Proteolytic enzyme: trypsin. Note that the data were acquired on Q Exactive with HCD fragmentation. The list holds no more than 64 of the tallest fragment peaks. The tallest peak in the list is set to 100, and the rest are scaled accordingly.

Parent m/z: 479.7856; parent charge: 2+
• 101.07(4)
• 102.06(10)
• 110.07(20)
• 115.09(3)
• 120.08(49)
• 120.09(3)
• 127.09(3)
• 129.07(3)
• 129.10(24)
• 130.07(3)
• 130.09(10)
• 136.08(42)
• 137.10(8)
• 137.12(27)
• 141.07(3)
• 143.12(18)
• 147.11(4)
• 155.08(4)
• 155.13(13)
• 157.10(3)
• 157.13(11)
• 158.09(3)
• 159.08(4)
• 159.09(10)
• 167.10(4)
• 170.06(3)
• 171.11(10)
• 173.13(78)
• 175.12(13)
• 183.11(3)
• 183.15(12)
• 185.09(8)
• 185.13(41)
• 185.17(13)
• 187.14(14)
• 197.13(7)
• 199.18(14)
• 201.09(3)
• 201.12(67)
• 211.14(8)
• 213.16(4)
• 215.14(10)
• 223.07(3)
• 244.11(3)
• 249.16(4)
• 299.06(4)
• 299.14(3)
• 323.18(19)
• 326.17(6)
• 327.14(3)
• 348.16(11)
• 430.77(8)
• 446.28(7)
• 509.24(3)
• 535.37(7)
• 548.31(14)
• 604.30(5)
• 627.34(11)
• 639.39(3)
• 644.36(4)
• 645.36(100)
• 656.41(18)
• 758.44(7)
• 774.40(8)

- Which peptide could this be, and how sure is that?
  SLIPSYIR[Label:13C(6)15N(4)] [0.95]

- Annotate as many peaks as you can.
  - y5, 645.36
- a2, 173.13
- b2, 201.12
- immonium Y, 136.08
- y1, 185.13
- y5(2+), 323.18
- y4, 548.31
- int. IP-28, 183.15
- y5-18, 627.34
- int. PSY, 348.16
- int. PS, 185.09
- int. IP, 211.14
- y6, 758.44
- int. PS-28, 157.10
- b2-18, 183.11

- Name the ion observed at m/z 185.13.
  That peak, m/z 185.13, is y1: the last residue (R), charge 1+.

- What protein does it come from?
  Ras-related protein Rab-6A (RAB6A, P20340, Homo sapiens), residues 77 to 84 (other genes whose proteins hold it: 2).

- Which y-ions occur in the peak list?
  y1, y4, y5 and y6.